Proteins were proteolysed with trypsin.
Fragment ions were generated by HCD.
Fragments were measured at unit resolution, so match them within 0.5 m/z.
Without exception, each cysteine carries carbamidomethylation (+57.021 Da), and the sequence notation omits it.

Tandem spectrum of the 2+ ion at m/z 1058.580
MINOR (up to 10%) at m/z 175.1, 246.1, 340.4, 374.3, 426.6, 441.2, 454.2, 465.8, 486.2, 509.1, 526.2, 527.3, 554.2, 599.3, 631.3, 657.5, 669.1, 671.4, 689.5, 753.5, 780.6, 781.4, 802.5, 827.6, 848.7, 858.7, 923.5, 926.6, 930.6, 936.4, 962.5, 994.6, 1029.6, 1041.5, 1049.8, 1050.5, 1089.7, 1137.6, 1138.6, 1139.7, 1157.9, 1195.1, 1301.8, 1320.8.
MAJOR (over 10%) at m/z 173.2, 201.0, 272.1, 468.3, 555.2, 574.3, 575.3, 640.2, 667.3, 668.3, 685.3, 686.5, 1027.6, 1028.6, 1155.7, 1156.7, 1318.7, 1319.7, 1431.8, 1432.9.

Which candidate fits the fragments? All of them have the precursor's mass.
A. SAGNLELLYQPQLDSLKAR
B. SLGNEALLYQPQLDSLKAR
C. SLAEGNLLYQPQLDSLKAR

C

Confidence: 99%
Ion assignments: 175.1 = y(1), 246.1 = y(2), 374.3 = y(3), 574.3 = y(5), 689.5 = y(6), 802.5 = y(7), 930.6 = y(8), 1027.6 = y(9), 1155.7 = y(10), 1318.7 = y(11), 1431.8 = y(12), 858.7 = y(15)^2, 201.0 = b(2), 272.1 = b(3), 685.3 = b(7), 1089.7 = b(10), 671.4 = y(6)-18, 1137.6 = y(10)-18, 441.2 = b(5)-17, 554.2 = b(6)-18, 555.2 = b(6)-17, 667.3 = b(7)-18, 668.3 = b(7)-17, 781.4 = b(8)-17, 173.2 = a(2), 657.5 = a(7), 1049.8 = prec-18^2, 1050.5 = prec-17^2, 575.3 = y(5) iso1, 669.1 = b(7)-17 iso1, 1319.7 = y(11) iso1